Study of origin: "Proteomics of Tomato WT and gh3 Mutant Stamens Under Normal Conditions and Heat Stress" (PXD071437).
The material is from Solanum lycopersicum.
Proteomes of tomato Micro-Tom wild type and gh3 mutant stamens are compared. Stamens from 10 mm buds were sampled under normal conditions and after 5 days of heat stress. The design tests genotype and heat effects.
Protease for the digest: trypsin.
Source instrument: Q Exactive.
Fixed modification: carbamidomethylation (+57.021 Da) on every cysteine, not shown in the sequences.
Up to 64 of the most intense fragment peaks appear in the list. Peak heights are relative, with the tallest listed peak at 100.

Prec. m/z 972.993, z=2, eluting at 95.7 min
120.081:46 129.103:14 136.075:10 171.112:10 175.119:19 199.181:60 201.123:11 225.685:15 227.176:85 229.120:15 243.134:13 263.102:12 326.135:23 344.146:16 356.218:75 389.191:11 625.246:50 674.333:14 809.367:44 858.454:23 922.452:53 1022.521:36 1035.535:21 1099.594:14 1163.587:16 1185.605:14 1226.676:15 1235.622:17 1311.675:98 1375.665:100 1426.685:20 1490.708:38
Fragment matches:
  175.12 y1+ +R
  625.25 y5+
  809.37 y7+ +AI
  922.45 y8+ +L
  1035.54 y9+ +I
  1163.59 y11+ +GA
  1375.67 y13+ +PD
  1490.71 y14+ +D
  227.18 b2+ +LL
  356.22 b3+ +E
  674.33 y6-CH4SO+
  858.45 y8-CH4SO+
  1099.59 y11-CH4SO+
  1311.68 y13-CH4SO+
  199.18 a2+
  171.11 internal IG
  201.12 internal EV-CO
  229.12 internal EV
  243.13 internal LE
  326.14 internal EVD-H2O
  344.15 internal EVD
Hits:
* LLEVDPDGAILAIGDM(ox)MR, probability 50%
* LLEVDPDGAILAIGDMM(ox)R, probability 50%
Species: Solanum lycopersicum